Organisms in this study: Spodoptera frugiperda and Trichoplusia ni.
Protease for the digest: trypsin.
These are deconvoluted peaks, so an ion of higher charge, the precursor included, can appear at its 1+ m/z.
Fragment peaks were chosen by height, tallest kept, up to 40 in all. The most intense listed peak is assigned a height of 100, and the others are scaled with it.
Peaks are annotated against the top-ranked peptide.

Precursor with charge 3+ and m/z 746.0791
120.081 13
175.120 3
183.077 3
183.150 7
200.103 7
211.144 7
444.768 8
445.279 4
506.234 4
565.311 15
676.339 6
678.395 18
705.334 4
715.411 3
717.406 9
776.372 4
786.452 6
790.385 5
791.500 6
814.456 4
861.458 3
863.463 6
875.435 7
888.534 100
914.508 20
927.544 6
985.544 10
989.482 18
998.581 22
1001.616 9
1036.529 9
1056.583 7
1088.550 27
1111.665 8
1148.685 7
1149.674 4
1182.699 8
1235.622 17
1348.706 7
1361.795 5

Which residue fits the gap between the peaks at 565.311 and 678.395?
The observed gap, 113.084, agrees with the residue mass of leucine or isoleucine (L/I), 113.084.

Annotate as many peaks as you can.
175.120 [y(1)] | 565.311 [y(5)] | 678.395 [y(6)] | 888.534 [y(8)] | 444.768 [y(8)²⁺] | 1001.616 [y(9)] | 1148.685 [y(10)] | 1361.795 [y(13)] | 200.103 [b(2)] | 705.334 [b(7)] | 776.372 [b(8)] | 875.435 [b(9)] | 989.482 [b(11)] | 1088.550 [b(12)] | 1235.622 [b(13)] | 1348.706 [b(14)] | 183.077 [b(2)-NH3] | 183.150 [internal LP-CO] | 211.144 [internal LP] | 506.234 [internal PGDHV] | 120.081 [imm F]

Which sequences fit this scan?
1) AQPGDHVAVGGVFLPLLSVGFR | high, 99%

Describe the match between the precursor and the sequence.
Calc. m/z 746.0794, error -0.4 ppm.

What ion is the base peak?
The ion observed at m/z 888.534 is y(8). It represents the last 8 residues (PLLSVGFR), charge 1+.